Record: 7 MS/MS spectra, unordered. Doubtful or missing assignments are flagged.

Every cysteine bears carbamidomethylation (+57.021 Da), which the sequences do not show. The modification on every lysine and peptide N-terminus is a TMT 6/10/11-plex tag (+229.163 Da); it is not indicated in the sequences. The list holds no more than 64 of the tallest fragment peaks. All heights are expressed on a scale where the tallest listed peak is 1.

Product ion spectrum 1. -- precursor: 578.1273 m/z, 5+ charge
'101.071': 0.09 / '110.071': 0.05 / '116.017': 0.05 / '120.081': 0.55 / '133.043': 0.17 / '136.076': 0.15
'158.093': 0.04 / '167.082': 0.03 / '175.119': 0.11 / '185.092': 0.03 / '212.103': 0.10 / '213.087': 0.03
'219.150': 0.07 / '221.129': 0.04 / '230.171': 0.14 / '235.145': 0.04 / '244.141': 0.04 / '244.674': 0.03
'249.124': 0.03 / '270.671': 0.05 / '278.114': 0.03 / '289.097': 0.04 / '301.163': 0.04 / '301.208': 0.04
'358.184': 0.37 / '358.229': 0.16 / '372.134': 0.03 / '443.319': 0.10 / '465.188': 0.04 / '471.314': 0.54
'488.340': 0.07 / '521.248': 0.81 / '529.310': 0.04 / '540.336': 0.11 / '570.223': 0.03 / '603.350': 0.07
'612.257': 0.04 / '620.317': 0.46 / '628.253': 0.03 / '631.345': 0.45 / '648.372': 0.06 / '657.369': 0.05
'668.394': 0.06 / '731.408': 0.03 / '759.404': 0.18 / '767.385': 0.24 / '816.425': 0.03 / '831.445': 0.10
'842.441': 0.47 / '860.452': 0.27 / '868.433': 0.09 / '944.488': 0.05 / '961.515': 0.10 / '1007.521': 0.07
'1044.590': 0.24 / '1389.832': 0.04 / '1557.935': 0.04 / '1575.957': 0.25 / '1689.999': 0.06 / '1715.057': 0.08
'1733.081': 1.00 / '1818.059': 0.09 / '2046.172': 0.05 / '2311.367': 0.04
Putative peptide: RTELSIDISSKQVENAGAIGPSR
Match confidence: uncertain, 60%
Fragment assignments:
'101.071': 0.09 [imm Q] / '110.071': 0.05 [?] / '116.017': 0.05 [?] / '120.081': 0.55 [?] / '133.043': 0.17 [?] / '136.076': 0.15 [?]
'158.093': 0.04 [y1-NH3+] / '167.082': 0.03 [?] / '175.119': 0.11 [y1+] / '185.092': 0.03 [?] / '212.103': 0.10 [?] / '213.087': 0.03 [?]
'219.150': 0.07 [?] / '221.129': 0.04 [?] / '230.171': 0.14 [whole tag] / '235.145': 0.04 [?] / '244.141': 0.04 [y2-H2O+] / '244.674': 0.03 [?]
'249.124': 0.03 [?] / '270.671': 0.05 [?] / '278.114': 0.03 [?] / '289.097': 0.04 [?] / '301.163': 0.04 [?] / '301.208': 0.04 [?]
'358.184': 0.37 [?] / '358.229': 0.16 [?] / '372.134': 0.03 [?] / '443.319': 0.10 [?] / '465.188': 0.04 [?] / '471.314': 0.54 [?]
'488.340': 0.07 [?] / '521.248': 0.81 [?] / '529.310': 0.04 [y5+] / '540.336': 0.11 [?] / '570.223': 0.03 [?] / '603.350': 0.07 [?]
'612.257': 0.04 [?] / '620.317': 0.46 [?] / '628.253': 0.03 [?] / '631.345': 0.45 [?] / '648.372': 0.06 [?] / '657.369': 0.05 [y7+]
'668.394': 0.06 [?] / '731.408': 0.03 [?] / '759.404': 0.18 [?] / '767.385': 0.24 [?] / '816.425': 0.03 [?] / '831.445': 0.10 [?]
'842.441': 0.47 [?] / '860.452': 0.27 [?] / '868.433': 0.09 [?] / '944.488': 0.05 [?] / '961.515': 0.10 [?] / '1007.521': 0.07 [?]
'1044.590': 0.24 [b7+] / '1389.832': 0.04 [?] / '1557.935': 0.04 [?] / '1575.957': 0.25 [?] / '1689.999': 0.06 [?] / '1715.057': 0.08 [?]
'1733.081': 1.00 [?] / '1818.059': 0.09 [?] / '2046.172': 0.05 [?] / '2311.367': 0.04 [?]

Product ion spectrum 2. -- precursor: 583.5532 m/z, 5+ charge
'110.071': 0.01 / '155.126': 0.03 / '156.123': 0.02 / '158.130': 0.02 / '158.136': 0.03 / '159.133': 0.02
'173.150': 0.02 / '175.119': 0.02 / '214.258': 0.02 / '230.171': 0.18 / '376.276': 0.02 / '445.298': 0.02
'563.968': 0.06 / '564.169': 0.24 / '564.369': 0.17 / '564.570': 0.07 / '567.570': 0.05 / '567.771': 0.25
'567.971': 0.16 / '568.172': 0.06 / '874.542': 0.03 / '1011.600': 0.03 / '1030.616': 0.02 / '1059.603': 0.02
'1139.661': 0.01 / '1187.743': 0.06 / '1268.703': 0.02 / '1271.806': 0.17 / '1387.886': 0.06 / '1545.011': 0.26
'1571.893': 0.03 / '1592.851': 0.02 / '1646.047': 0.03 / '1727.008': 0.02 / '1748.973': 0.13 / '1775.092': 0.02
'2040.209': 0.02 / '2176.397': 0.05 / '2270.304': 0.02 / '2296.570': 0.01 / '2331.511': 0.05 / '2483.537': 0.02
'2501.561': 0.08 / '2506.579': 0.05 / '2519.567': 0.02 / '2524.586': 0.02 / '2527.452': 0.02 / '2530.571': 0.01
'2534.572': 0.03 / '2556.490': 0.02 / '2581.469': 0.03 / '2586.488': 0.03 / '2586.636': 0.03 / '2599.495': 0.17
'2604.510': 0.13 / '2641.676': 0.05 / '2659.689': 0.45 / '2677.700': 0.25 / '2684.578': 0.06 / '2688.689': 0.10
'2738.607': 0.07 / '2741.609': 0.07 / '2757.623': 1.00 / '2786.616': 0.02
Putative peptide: SAKEHQETKPVKEEK
Match confidence: probable, 90%
Mods: only the fixed ones | Formula: C115[13C]20H226N27[15N]5O37 | Explained intensity: 14% | Protein: E3 ubiquitin-protein ligase RBBP6 (RBBP6, Q7Z6E9) | Order not shown by the fragments: S1-E4, P10-E14
Fragment assignments:
'110.071': 0.01 [imm H] / '155.126': 0.03 [?] / '156.123': 0.02 [?] / '158.130': 0.02 [?] / '158.136': 0.03 [?] / '159.133': 0.02 [?]
'173.150': 0.02 [?] / '175.119': 0.02 [?] / '214.258': 0.02 [?] / '230.171': 0.18 [whole tag] / '376.276': 0.02 [y1+] / '445.298': 0.02 [?]
'563.968': 0.06 [?] / '564.169': 0.24 [?] / '564.369': 0.17 [?] / '564.570': 0.07 [?] / '567.570': 0.05 [?] / '567.771': 0.25 [?]
'567.971': 0.16 [?] / '568.172': 0.06 [?] / '874.542': 0.03 [b4+] / '1011.600': 0.03 [b5+] / '1030.616': 0.02 [?] / '1059.603': 0.02 [?]
'1139.661': 0.01 [b6+] / '1187.743': 0.06 [y6+] / '1268.703': 0.02 [b7+] / '1271.806': 0.17 [?] / '1387.886': 0.06 [?] / '1545.011': 0.26 [y7+]
'1571.893': 0.03 [?] / '1592.851': 0.02 [?] / '1646.047': 0.03 [y8+] / '1727.008': 0.02 [b9+] / '1748.973': 0.13 [?] / '1775.092': 0.02 [y9+]
'2040.209': 0.02 [y11+] / '2176.397': 0.05 [?] / '2270.304': 0.02 [?] / '2296.570': 0.01 [?] / '2331.511': 0.05 [?] / '2483.537': 0.02 [?]
'2501.561': 0.08 [?] / '2506.579': 0.05 [?] / '2519.567': 0.02 [?] / '2524.586': 0.02 [?] / '2527.452': 0.02 [?] / '2530.571': 0.01 [?]
'2534.572': 0.03 [?] / '2556.490': 0.02 [?] / '2581.469': 0.03 [?] / '2586.488': 0.03 [?] / '2586.636': 0.03 [?] / '2599.495': 0.17 [?]
'2604.510': 0.13 [?] / '2641.676': 0.05 [?] / '2659.689': 0.45 [?] / '2677.700': 0.25 [?] / '2684.578': 0.06 [?] / '2688.689': 0.10 [?]
'2738.607': 0.07 [?] / '2741.609': 0.07 [?] / '2757.623': 1.00 [?] / '2786.616': 0.02 [?]

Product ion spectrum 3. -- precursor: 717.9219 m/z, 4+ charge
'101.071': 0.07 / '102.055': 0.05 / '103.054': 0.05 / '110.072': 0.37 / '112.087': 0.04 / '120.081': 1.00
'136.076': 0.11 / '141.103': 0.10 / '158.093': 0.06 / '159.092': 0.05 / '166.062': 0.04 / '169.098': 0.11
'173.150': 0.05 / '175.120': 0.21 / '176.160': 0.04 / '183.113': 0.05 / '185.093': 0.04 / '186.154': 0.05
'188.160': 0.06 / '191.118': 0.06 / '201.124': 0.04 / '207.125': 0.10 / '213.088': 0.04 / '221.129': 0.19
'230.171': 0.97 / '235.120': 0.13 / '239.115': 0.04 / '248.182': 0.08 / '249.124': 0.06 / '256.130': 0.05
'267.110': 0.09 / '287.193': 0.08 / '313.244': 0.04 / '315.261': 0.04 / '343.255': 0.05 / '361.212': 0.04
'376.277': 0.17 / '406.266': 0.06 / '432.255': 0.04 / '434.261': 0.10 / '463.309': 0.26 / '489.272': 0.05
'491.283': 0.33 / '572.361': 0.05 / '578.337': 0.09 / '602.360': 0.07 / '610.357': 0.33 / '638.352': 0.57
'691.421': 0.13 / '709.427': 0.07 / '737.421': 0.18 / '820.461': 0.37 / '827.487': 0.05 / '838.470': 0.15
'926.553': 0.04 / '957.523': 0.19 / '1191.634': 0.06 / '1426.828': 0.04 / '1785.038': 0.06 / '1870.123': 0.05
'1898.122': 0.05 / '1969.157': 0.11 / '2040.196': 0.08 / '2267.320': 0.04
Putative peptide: MAGLEAQKRPLMLAALNGLSVAR
Match confidence: probable, 90%
Mods: only the fixed ones | Formula: C120[13C]8H224N34[15N]2O33S2 | Explained intensity: 24% | Protein: Tyrosine-protein phosphatase non-receptor type 14 (PTPN14, Q15678) | Order not shown by the fragments: E5-M12, L16-N17, G18-A22
Fragment assignments:
'101.071': 0.07 [imm Q] / '102.055': 0.05 [imm E] / '103.054': 0.05 [?] / '110.072': 0.37 [?] / '112.087': 0.04 [imm R-NH3] / '120.081': 1.00 [?]
'136.076': 0.11 [?] / '141.103': 0.10 [?] / '158.093': 0.06 [y1-NH3+] / '159.092': 0.05 [?] / '166.062': 0.04 [?] / '169.098': 0.11 [?]
'173.150': 0.05 [?] / '175.120': 0.21 [y1+] / '176.160': 0.04 [?] / '183.113': 0.05 [?] / '185.093': 0.04 [?] / '186.154': 0.05 [?]
'188.160': 0.06 [?] / '191.118': 0.06 [?] / '201.124': 0.04 [?] / '207.125': 0.10 [?] / '213.088': 0.04 [?] / '221.129': 0.19 [?]
'230.171': 0.97 [whole tag] / '235.120': 0.13 [?] / '239.115': 0.04 [?] / '248.182': 0.08 [?] / '249.124': 0.06 [?] / '256.130': 0.05 [?]
'267.110': 0.09 [?] / '287.193': 0.08 [?] / '313.244': 0.04 [?] / '315.261': 0.04 [?] / '343.255': 0.05 [?] / '361.212': 0.04 [b1+]
'376.277': 0.17 [?] / '406.266': 0.06 [?] / '432.255': 0.04 [b2+] / '434.261': 0.10 [?] / '463.309': 0.26 [?] / '489.272': 0.05 [b3+]
'491.283': 0.33 [?] / '572.361': 0.05 [?] / '578.337': 0.09 [?] / '602.360': 0.07 [b4+] / '610.357': 0.33 [?] / '638.352': 0.57 [?]
'691.421': 0.13 [?] / '709.427': 0.07 [?] / '737.421': 0.18 [?] / '820.461': 0.37 [?] / '827.487': 0.05 [?] / '838.470': 0.15 [?]
'926.553': 0.04 [?] / '957.523': 0.19 [?] / '1191.634': 0.06 [?] / '1426.828': 0.04 [b9-NH3+] / '1785.038': 0.06 [b12+] / '1870.123': 0.05 [a13+]
'1898.122': 0.05 [b13+] / '1969.157': 0.11 [b14+] / '2040.196': 0.08 [b15+] / '2267.320': 0.04 [b17+]

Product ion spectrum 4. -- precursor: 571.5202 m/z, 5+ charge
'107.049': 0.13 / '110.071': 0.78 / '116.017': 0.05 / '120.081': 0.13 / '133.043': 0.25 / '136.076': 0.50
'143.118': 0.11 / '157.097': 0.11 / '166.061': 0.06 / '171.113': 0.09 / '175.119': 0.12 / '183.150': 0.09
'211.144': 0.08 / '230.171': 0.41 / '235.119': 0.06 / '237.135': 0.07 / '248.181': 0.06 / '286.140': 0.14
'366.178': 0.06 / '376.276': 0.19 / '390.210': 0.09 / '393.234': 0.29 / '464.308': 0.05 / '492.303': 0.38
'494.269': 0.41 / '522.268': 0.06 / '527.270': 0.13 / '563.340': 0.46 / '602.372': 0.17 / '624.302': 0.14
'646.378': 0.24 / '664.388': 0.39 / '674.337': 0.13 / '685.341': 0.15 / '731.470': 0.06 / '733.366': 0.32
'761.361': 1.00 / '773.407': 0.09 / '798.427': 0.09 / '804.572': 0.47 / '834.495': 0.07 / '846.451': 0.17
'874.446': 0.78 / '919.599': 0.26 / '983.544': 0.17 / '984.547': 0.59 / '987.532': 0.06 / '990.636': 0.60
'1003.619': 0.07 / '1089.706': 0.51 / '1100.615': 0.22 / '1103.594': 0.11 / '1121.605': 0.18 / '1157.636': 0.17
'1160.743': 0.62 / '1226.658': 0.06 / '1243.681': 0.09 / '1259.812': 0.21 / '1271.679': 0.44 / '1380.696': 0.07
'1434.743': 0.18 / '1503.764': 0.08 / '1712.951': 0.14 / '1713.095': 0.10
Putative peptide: AYCHILLGNYCVAVADAKK
Match confidence: secure, 98%
Mods: only the fixed ones | Formula: C120[13C]12H212N29[15N]3O33S2 | Explained intensity: 63% | Protein: Protein SGT1 homolog (SUGT1, Q9Y2Z0) | Order not shown by the fragments: A1-C3, A17-K18
Fragment assignments:
'107.049': 0.13 [?] / '110.071': 0.78 [imm H] / '116.017': 0.05 [?] / '120.081': 0.13 [?] / '133.043': 0.25 [imm C(cam)] / '136.076': 0.50 [imm Y]
'143.118': 0.11 [int(LG-CO)] / '157.097': 0.11 [?] / '166.061': 0.06 [?] / '171.113': 0.09 [int(LG)] / '175.119': 0.12 [?] / '183.150': 0.09 [?]
'211.144': 0.08 [?] / '230.171': 0.41 [whole tag] / '235.119': 0.06 [?] / '237.135': 0.07 [?] / '248.181': 0.06 [?] / '286.140': 0.14 [int(VAD)]
'366.178': 0.06 [?] / '376.276': 0.19 [y1+] / '390.210': 0.09 [?] / '393.234': 0.29 [?] / '464.308': 0.05 [?] / '492.303': 0.38 [?]
'494.269': 0.41 [b6++] / '522.268': 0.06 [?] / '527.270': 0.13 [?] / '563.340': 0.46 [?] / '602.372': 0.17 [?] / '624.302': 0.14 [b3+]
'646.378': 0.24 [?] / '664.388': 0.39 [?] / '674.337': 0.13 [?] / '685.341': 0.15 [?] / '731.470': 0.06 [?] / '733.366': 0.32 [a4+]
'761.361': 1.00 [b4+] / '773.407': 0.09 [?] / '798.427': 0.09 [?] / '804.572': 0.47 [y3+] / '834.495': 0.07 [?] / '846.451': 0.17 [a5+]
'874.446': 0.78 [b5+] / '919.599': 0.26 [y4+] / '983.544': 0.17 [?] / '984.547': 0.59 [?] / '987.532': 0.06 [b6+] / '990.636': 0.60 [y5+]
'1003.619': 0.07 [?] / '1089.706': 0.51 [y6+] / '1100.615': 0.22 [b7+] / '1103.594': 0.11 [?] / '1121.605': 0.18 [?] / '1157.636': 0.17 [b8+]
'1160.743': 0.62 [y7+] / '1226.658': 0.06 [?] / '1243.681': 0.09 [a9+] / '1259.812': 0.21 [y8+] / '1271.679': 0.44 [b9+] / '1380.696': 0.07 [?]
'1434.743': 0.18 [b10+] / '1503.764': 0.08 [?] / '1712.951': 0.14 [?] / '1713.095': 0.10 [?]

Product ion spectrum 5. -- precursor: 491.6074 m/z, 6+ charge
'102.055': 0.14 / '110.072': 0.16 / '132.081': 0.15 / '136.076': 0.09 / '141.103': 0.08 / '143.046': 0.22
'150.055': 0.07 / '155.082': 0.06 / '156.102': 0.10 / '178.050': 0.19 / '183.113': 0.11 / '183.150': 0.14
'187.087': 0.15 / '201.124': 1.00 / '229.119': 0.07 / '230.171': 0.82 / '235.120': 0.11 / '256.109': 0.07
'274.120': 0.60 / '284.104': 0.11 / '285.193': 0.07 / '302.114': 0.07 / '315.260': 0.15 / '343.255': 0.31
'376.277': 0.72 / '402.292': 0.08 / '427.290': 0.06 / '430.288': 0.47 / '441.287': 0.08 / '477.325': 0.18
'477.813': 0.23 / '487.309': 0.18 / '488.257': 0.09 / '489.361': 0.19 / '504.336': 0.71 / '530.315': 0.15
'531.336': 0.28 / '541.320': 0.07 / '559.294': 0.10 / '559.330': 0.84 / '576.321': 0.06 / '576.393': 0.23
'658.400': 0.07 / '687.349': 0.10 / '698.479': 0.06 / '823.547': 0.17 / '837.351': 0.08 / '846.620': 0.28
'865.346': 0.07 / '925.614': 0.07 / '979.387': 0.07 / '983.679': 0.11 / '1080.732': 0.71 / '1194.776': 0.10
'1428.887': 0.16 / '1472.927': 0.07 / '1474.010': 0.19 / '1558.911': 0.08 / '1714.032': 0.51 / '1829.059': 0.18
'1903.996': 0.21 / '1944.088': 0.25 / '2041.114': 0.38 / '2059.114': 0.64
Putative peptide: LSEVDIDDDERPHNPHKIK
Match confidence: secure, 99%
Mods: only the fixed ones | Formula: C120[13C]12H213N32[15N]3O40 | Explained intensity: 62% | Protein: Spliceosome-associated protein CWC27 homolog (CWC27, Q6UX04) | Order not shown by the fragments: D5-I6, E10-R11, P12-H13
Fragment assignments:
'102.055': 0.14 [imm E] / '110.072': 0.16 [imm H] / '132.081': 0.15 [?] / '136.076': 0.09 [?] / '141.103': 0.08 [?] / '143.046': 0.22 [?]
'150.055': 0.07 [?] / '155.082': 0.06 [?] / '156.102': 0.10 [?] / '178.050': 0.19 [?] / '183.113': 0.11 [?] / '183.150': 0.14 [?]
'187.087': 0.15 [?] / '201.124': 1.00 [int(EV-CO)] / '229.119': 0.07 [int(EV)] / '230.171': 0.82 [whole tag] / '235.120': 0.11 [int(PH)] / '256.109': 0.07 [?]
'274.120': 0.60 [?] / '284.104': 0.11 [?] / '285.193': 0.07 [?] / '302.114': 0.07 [?] / '315.260': 0.15 [a1+] / '343.255': 0.31 [b1+]
'376.277': 0.72 [y1+] / '402.292': 0.08 [a2+] / '427.290': 0.06 [?] / '430.288': 0.47 [b2+] / '441.287': 0.08 [?] / '477.325': 0.18 [?]
'477.813': 0.23 [?] / '487.309': 0.18 [?] / '488.257': 0.09 [?] / '489.361': 0.19 [y2+] / '504.336': 0.71 [?] / '530.315': 0.15 [?]
'531.336': 0.28 [a3+] / '541.320': 0.07 [b3-H2O+] / '559.294': 0.10 [?] / '559.330': 0.84 [b3+] / '576.321': 0.06 [?] / '576.393': 0.23 [?]
'658.400': 0.07 [b4+] / '687.349': 0.10 [?] / '698.479': 0.06 [?] / '823.547': 0.17 [?] / '837.351': 0.08 [?] / '846.620': 0.28 [y3+]
'865.346': 0.07 [?] / '925.614': 0.07 [?] / '979.387': 0.07 [?] / '983.679': 0.11 [y4+] / '1080.732': 0.71 [y5+] / '1194.776': 0.10 [y6+]
'1428.887': 0.16 [y8+] / '1472.927': 0.07 [?] / '1474.010': 0.19 [?] / '1558.911': 0.08 [?] / '1714.032': 0.51 [y10+] / '1829.059': 0.18 [y11+]
'1903.996': 0.21 [?] / '1944.088': 0.25 [y12+] / '2041.114': 0.38 [y13-H2O+] / '2059.114': 0.64 [y13+]

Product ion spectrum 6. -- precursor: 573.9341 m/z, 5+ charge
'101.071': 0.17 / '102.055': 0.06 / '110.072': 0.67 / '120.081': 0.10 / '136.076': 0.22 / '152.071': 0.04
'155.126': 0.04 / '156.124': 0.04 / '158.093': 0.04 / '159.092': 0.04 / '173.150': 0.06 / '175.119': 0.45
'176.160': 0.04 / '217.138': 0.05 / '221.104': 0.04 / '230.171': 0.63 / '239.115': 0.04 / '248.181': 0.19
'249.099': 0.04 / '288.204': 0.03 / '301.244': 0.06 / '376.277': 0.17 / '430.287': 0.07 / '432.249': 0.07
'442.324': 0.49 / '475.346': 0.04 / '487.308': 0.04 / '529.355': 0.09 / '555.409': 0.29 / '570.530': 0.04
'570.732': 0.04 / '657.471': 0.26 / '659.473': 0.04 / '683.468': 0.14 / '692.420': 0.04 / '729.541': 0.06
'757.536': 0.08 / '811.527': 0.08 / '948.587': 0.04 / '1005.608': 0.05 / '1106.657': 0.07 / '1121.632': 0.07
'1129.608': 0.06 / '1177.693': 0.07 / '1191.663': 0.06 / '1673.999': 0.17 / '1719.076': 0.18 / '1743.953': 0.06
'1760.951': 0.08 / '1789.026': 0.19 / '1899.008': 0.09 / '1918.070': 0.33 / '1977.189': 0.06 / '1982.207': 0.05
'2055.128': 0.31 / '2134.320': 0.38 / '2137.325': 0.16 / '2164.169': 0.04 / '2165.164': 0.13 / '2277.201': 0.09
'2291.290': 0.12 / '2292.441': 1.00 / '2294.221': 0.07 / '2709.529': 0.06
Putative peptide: VLIQQHEDAKELKENLDR
Match confidence: probable, 90%
Mods: only the fixed ones | Formula: C117[13C]12H216N31[15N]3O38 | Explained intensity: 49% | Protein: Protein Shroom2 (SHROOM2, Q13796) | Order not shown by the fragments: V1-L2, A9-D17
Fragment assignments:
'101.071': 0.17 [imm Q] / '102.055': 0.06 [imm E] / '110.072': 0.67 [imm H] / '120.081': 0.10 [?] / '136.076': 0.22 [?] / '152.071': 0.04 [?]
'155.126': 0.04 [?] / '156.124': 0.04 [?] / '158.093': 0.04 [y1-NH3+] / '159.092': 0.04 [?] / '173.150': 0.06 [?] / '175.119': 0.45 [y1+]
'176.160': 0.04 [?] / '217.138': 0.05 [?] / '221.104': 0.04 [?] / '230.171': 0.63 [whole tag] / '239.115': 0.04 [?] / '248.181': 0.19 [?]
'249.099': 0.04 [?] / '288.204': 0.03 [?] / '301.244': 0.06 [a1+] / '376.277': 0.17 [?] / '430.287': 0.07 [?] / '432.249': 0.07 [?]
'442.324': 0.49 [b2+] / '475.346': 0.04 [?] / '487.308': 0.04 [?] / '529.355': 0.09 [?] / '555.409': 0.29 [b3+] / '570.530': 0.04 [prec-NH3^5]
'570.732': 0.04 [prec-NH3^5 M+1] / '657.471': 0.26 [?] / '659.473': 0.04 [?] / '683.468': 0.14 [b4+] / '692.420': 0.04 [?] / '729.541': 0.06 [?]
'757.536': 0.08 [?] / '811.527': 0.08 [b5+] / '948.587': 0.04 [b6+] / '1005.608': 0.05 [?] / '1106.657': 0.07 [?] / '1121.632': 0.07 [?]
'1129.608': 0.06 [?] / '1177.693': 0.07 [?] / '1191.663': 0.06 [?] / '1673.999': 0.17 [y10+] / '1719.076': 0.18 [?] / '1743.953': 0.06 [?]
'1760.951': 0.08 [?] / '1789.026': 0.19 [y11+] / '1899.008': 0.09 [?] / '1918.070': 0.33 [y12+] / '1977.189': 0.06 [?] / '1982.207': 0.05 [?]
'2055.128': 0.31 [y13+] / '2134.320': 0.38 [?] / '2137.325': 0.16 [?] / '2164.169': 0.04 [?] / '2165.164': 0.13 [y14-H2O+] / '2277.201': 0.09 [?]
'2291.290': 0.12 [?] / '2292.441': 1.00 [?] / '2294.221': 0.07 [y15-NH3+] / '2709.529': 0.06 [?]

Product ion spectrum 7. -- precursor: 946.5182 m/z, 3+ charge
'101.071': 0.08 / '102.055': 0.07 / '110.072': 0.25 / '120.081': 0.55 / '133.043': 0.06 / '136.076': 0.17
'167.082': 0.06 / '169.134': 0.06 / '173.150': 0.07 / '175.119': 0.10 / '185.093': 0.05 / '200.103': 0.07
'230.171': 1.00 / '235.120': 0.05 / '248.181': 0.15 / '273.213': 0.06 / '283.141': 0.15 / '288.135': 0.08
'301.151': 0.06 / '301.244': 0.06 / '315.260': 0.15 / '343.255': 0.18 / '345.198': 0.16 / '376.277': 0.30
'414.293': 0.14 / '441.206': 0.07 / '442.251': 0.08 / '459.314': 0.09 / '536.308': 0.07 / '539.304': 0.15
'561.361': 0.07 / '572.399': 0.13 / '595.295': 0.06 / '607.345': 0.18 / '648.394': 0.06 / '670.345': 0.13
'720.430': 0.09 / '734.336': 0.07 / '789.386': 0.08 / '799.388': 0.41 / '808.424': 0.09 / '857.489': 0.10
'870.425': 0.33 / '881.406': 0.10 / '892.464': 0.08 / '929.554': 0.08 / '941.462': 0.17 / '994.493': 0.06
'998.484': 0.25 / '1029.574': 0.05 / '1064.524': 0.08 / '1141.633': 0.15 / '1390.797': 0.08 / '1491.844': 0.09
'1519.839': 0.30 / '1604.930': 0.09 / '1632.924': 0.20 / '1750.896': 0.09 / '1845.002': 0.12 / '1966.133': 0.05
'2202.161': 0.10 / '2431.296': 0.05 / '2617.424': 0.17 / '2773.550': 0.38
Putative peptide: IAFSCPQKELPDLEDLM(ox)K
Match confidence: secure, 99%
Mods: oxidation on M17 | Formula: C118[13C]12H212N25[15N]3O37S2 | Explained intensity: 47% | Protein: Glyoxalase domain-containing protein 4 (GLOD4, Q9HC38) | Order not shown by the fragments: P6-K8, P11-D12, L13-D15, L16-M17
Fragment assignments:
'101.071': 0.08 [imm Q] / '102.055': 0.07 [imm E] / '110.072': 0.25 [?] / '120.081': 0.55 [imm F] / '133.043': 0.06 [imm C(cam)] / '136.076': 0.17 [?]
'167.082': 0.06 [?] / '169.134': 0.06 [?] / '173.150': 0.07 [?] / '175.119': 0.10 [?] / '185.093': 0.05 [?] / '200.103': 0.07 [?]
'230.171': 1.00 [whole tag] / '235.120': 0.05 [?] / '248.181': 0.15 [?] / '273.213': 0.06 [?] / '283.141': 0.15 [?] / '288.135': 0.08 [?]
'301.151': 0.06 [?] / '301.244': 0.06 [?] / '315.260': 0.15 [a1+] / '343.255': 0.18 [b1+] / '345.198': 0.16 [?] / '376.277': 0.30 [y1+]
'414.293': 0.14 [b2+] / '441.206': 0.07 [?] / '442.251': 0.08 [?] / '459.314': 0.09 [y2-CH4SO+] / '536.308': 0.07 [?] / '539.304': 0.15 [?]
'561.361': 0.07 [b3+] / '572.399': 0.13 [y3-CH4SO+] / '595.295': 0.06 [?] / '607.345': 0.18 [?] / '648.394': 0.06 [b4+] / '670.345': 0.13 [?]
'720.430': 0.09 [?] / '734.336': 0.07 [?] / '789.386': 0.08 [?] / '799.388': 0.41 [?] / '808.424': 0.09 [b5+] / '857.489': 0.10 [?]
'870.425': 0.33 [?] / '881.406': 0.10 [?] / '892.464': 0.08 [?] / '929.554': 0.08 [y6-CH4SO+] / '941.462': 0.17 [?] / '994.493': 0.06 [?]
'998.484': 0.25 [?] / '1029.574': 0.05 [?] / '1064.524': 0.08 [?] / '1141.633': 0.15 [y8-CH4SO+] / '1390.797': 0.08 [b8+] / '1491.844': 0.09 [a9+]
'1519.839': 0.30 [b9+] / '1604.930': 0.09 [a10+] / '1632.924': 0.20 [b10+] / '1750.896': 0.09 [?] / '1845.002': 0.12 [b12+] / '1966.133': 0.05 [y13-CH4SO+]
'2202.161': 0.10 [b15+] / '2431.296': 0.05 [y17-CH4SO+] / '2617.424': 0.17 [?] / '2773.550': 0.38 [?]

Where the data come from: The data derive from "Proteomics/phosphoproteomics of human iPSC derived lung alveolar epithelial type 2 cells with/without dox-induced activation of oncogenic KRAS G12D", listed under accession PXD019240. The sample is from Homo sapiens. Tryptic digestion, TMT 10-plex labelling of eight samples, pooling, basic reversed-phase HPLC into 12 fractions; each fraction analysed directly for proteome and after phosphopeptide enrichment; HCD on Q Exactive HF-X; MaxQuant/Andromeda peak lists. The digestion used trypsin. Mass spectrometer used: Q Exactive HF-X. Multiply charged fragments may be listed at their singly charged m/z, since the data were charge-deconvoluted.